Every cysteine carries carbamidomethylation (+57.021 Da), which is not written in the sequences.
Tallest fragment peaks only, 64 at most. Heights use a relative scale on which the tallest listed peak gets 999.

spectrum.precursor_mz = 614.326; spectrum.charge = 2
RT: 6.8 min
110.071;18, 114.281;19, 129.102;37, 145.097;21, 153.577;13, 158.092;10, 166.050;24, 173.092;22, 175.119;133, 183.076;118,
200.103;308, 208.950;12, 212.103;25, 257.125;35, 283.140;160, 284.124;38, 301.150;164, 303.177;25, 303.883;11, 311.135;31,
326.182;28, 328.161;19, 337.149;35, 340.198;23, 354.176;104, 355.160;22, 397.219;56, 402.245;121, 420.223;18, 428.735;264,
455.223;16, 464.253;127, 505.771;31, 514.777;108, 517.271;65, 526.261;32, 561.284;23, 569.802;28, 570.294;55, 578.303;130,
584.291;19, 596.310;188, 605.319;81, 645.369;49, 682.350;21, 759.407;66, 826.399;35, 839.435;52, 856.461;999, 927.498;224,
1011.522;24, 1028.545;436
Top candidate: AQTAPNKDVQR, near certain
Modifications: none
Molecular formula: C50H86N18O18
Intensity explained: 85%
Bonds covered: 9 of 10
Source protein: Alanine--tRNA ligase, cytoplasmic (AARS1, P49588)
Location: 783-793
Neutral mass: 1226.637 Da
Interpreted peaks:
110.071;18 unknown, 114.281;19 unknown, 129.102;37 unknown, 145.097;21 int. TA-CO, 153.577;13 unknown, 158.092;10 y1-NH3, 166.050;24 unknown, 173.092;22 int. TA, 175.119;133 y1, 183.076;118 b2-NH3,
200.103;308 b2, 208.950;12 unknown, 212.103;25 int. PN, 257.125;35 unknown, 283.140;160 b3-H2O, 284.124;38 b3-NH3, 301.150;164 b3, 303.177;25 y2, 303.883;11 unknown, 311.135;31 unknown,
326.182;28 unknown, 328.161;19 unknown, 337.149;35 unknown, 340.198;23 int. PNK, 354.176;104 b4-H2O, 355.160;22 b4-NH3, 397.219;56 unknown, 402.245;121 y3, 420.223;18 y7-NH3^2+, 428.735;264 y7^2+,
455.223;16 int. PNKD, 464.253;127 y8^2+, 505.771;31 y9-H2O^2+, 514.777;108 y9^2+, 517.271;65 y4, 526.261;32 unknown, 561.284;23 unknown, 569.802;28 y10-H2O^2+, 570.294;55 y10-NH3^2+, 578.303;130 unknown,
584.291;19 unknown, 596.310;188 unknown, 605.319;81 precursor-H2O^2+, 645.369;49 y5, 682.350;21 int. PNKDVQ, 759.407;66 y6, 826.399;35 b8, 839.435;52 y7-NH3, 856.461;999 y7, 927.498;224 y8,
1011.522;24 y9-NH3, 1028.545;436 y9

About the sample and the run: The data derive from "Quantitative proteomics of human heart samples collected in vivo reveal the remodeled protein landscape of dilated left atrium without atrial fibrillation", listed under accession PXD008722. Taxonomy: Homo sapiens. Sample details: material: right atrium biopsy; clinical group: mitral valve regurgitation; fraction: 3. Proteolytic enzyme: trypsin. The fragmentation method was HCD, and the measurements were made on Q Exactive.